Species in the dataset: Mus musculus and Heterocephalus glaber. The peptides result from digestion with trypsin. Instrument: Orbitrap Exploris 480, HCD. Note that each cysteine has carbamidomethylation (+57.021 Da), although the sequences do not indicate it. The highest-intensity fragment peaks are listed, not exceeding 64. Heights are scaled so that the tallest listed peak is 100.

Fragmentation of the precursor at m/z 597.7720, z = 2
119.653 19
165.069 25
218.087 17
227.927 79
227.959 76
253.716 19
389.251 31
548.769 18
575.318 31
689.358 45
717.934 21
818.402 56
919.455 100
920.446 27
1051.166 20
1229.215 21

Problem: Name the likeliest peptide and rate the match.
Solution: M[Oxidation]QTENGELTR (confidence 0.90)

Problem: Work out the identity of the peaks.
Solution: 389.251 -> y3, 575.318 -> y5, 689.358 -> y6, 818.402 -> y7, 919.455 -> y8

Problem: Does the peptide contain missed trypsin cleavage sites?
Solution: None.

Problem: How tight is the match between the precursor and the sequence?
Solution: m/z calculated: 597.7746. Resulting error: -4.4 ppm.